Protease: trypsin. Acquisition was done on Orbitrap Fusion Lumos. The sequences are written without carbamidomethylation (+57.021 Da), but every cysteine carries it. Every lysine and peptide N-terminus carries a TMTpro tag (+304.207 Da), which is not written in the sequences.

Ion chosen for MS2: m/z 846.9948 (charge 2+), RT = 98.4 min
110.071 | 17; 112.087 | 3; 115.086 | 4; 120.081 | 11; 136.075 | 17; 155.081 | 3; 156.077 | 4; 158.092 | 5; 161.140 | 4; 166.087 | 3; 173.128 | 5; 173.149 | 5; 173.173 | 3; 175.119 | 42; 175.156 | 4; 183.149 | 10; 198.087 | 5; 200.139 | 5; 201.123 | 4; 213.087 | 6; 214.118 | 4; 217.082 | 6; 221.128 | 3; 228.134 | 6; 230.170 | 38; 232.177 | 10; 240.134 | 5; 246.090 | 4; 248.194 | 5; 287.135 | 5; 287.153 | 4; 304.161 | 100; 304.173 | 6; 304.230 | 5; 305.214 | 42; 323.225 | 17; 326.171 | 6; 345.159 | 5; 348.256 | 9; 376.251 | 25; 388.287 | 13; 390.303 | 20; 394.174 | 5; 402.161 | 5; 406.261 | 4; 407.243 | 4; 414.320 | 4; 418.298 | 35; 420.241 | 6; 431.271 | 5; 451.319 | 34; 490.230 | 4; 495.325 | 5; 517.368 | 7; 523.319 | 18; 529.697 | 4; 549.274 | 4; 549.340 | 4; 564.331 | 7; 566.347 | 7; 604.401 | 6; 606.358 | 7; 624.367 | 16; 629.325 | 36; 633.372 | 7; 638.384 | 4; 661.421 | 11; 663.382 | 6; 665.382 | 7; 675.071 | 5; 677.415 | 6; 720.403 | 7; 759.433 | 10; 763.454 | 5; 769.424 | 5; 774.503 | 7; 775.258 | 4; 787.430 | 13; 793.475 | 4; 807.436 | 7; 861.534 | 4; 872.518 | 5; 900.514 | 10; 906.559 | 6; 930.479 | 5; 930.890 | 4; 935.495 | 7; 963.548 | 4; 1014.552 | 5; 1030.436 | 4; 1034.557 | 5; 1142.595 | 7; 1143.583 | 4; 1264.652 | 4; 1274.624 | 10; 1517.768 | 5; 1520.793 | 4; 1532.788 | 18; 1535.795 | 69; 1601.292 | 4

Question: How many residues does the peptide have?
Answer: Number of residues: 9.

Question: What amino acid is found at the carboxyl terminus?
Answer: Residue: lysine (K).

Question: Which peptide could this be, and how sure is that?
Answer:
- AFTYINLDK (0.99)

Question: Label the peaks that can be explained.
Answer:
m/z 120.081: imm F
m/z 136.075: imm Y
m/z 305.214: tag ion
m/z 348.256: a1
m/z 376.251: b1
m/z 451.319: y1
m/z 495.325: a2
m/z 523.319: b2
m/z 566.347: y2
m/z 606.358: b3-H2O
m/z 624.367: b3
m/z 661.421: y3-H2O
m/z 759.433: a4
m/z 769.424: b4-H2O
m/z 787.430: b4
m/z 793.475: y4
m/z 872.518: a5
m/z 900.514: b5
m/z 906.559: y5
m/z 1014.552: b6